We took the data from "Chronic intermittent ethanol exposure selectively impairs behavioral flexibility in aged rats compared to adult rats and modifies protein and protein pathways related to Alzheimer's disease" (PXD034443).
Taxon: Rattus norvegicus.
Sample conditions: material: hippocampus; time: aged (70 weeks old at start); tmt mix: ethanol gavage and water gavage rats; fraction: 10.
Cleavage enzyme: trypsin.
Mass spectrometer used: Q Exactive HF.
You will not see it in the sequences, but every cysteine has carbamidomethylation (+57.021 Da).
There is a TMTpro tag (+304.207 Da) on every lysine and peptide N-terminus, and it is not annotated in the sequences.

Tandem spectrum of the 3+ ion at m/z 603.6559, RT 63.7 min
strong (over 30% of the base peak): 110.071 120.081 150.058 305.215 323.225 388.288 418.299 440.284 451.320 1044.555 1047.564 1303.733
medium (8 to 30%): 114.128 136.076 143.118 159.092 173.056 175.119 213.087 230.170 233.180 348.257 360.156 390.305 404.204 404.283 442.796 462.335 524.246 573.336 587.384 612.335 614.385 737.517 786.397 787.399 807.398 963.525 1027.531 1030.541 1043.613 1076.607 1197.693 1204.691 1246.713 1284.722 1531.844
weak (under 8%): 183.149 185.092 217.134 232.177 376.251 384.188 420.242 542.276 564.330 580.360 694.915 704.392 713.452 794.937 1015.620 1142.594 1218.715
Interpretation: KFCTTGIDGAM
Confidence: secure, 99%
Lower-ranked matches: none close
Modified residues: only the fixed ones
Precursor error: +0.1 ppm
Share of listed intensity explained: 24%
Protein: Actin-related protein 2/3 complex subunit 1A (Arpc1a, Q99PD4)
Protein positions: 342-352
Organism: Rattus norvegicus
Measured neutral mass: 1807.946 Da
Termini: one end was not made by the enzyme
Order not fixed by the main ion series: C3-T4, I7-D8
Assigned peaks: 120.081 F immonium; 305.215 cleaved tag; 1303.733 b6; 150.058 y1; 442.796 b2 2+; 737.517 b1; 1246.713 b5; 1531.844 b8; 573.336 b4 2+; 794.937 b9 2+; 564.330 b4-H2O 2+; 1218.715 a5